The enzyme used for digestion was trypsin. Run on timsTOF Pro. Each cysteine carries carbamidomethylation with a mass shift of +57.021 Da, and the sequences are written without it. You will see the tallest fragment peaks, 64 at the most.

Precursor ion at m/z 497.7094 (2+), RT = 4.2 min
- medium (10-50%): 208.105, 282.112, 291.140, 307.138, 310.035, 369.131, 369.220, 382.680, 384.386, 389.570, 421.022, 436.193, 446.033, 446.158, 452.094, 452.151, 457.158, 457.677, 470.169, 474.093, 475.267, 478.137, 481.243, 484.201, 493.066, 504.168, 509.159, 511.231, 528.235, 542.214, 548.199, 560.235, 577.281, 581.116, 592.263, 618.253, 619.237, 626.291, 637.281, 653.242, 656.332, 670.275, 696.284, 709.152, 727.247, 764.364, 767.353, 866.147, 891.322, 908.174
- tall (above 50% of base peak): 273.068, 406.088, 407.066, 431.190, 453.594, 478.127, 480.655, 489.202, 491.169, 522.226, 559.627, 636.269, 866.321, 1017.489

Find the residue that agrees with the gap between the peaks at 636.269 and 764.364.
Observed 128.095, residue mass 128.095, matched to lysine (K).

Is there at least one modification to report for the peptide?
Negative.

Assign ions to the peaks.
307.14 [y2]; 522.23 [y4]; 636.27 [y5]; 764.36 [y6]; 382.68 [y6²⁺]; 560.24 [b5]; 618.25 [y5-H2O]; 619.24 [y5-NH3]; 431.19 [y7-H2O²⁺]; 542.21 [b5-H2O]; 670.28 [b6-H2O]; 489.20 [precursor-NH3²⁺]

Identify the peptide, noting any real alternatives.
DDKNSQCK
Chance of being right: 0.99

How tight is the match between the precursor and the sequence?
Calc. m/z 497.7166, error -14.4 ppm.